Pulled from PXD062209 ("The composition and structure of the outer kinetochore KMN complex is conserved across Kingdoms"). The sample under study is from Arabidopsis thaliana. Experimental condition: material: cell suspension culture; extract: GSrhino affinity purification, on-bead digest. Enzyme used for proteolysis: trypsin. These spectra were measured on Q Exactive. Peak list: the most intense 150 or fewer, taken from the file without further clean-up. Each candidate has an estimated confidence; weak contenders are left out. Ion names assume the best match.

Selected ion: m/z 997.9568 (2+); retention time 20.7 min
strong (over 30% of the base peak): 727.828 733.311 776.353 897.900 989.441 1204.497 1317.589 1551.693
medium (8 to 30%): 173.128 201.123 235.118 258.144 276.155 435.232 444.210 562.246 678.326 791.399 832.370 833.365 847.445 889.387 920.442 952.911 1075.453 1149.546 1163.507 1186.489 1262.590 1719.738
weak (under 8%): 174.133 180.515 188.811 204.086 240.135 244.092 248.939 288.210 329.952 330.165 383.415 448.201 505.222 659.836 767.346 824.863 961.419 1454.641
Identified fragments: 173.128 [a(2)], 174.133 [a(2) isotope], 201.123 [b(2)], 235.118 [internal-PH], 244.092 [internal-EN], 258.144 [y(2)-H2O], 276.155 [y(2)], 330.165 [b(3)], 444.210 [b(4)], 448.201 [y(4)], 505.222 [y(5)], 562.246 [y(6)], 678.326 [b(6)], 727.828 [y(14)++], 733.311 [y(8)], 767.346 [y(15)-H2O++], 776.353 [y(15)++], 791.399 [b(7)], 824.863 [y(16)-NH3++], 832.370 [y(9)], 889.387 [y(17)-NH3++], 897.900 [y(17)++], 920.442 [b(8)], 961.419 [y(10)], 989.441 [parent-NH3++], 1075.453 [y(11)], 1163.507 [b(10)], 1186.489 [y(12)-H2O], 1204.497 [y(12)], 1262.590 [b(11)], 1317.589 [y(13)], 1454.641 [y(14)], 1551.693 [y(15)], 1719.738 [b(17)]
Candidate: TVENPHLENEVGNGGGDEK (secure, 99%)
Mass error: +0.7 ppm | Matched intensity: 88% | Cleavages seen: 14 of 18 | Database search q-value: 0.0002